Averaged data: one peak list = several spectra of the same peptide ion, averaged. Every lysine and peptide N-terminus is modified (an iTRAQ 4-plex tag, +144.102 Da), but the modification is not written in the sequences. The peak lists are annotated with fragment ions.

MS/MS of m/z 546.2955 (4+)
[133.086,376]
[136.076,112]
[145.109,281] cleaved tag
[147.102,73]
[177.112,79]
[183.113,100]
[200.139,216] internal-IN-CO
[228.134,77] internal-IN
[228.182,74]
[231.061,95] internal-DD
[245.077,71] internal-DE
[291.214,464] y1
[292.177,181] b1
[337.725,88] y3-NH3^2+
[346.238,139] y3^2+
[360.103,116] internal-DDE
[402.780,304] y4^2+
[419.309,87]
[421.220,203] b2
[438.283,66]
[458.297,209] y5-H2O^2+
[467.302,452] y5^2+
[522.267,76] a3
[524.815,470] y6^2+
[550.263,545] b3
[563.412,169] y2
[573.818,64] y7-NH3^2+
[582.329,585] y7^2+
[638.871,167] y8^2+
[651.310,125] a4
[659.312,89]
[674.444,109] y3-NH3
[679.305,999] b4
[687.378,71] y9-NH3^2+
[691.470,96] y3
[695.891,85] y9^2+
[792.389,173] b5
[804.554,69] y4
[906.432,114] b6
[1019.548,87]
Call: FEEEINIDDEIQKK - 0.99
Calculated monoisotopic mass: 2181.1530 Da; Order taken from the database: none

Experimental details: The biological source of the sample is Plasmodium falciparum. MS/MS fragmentation: HCD.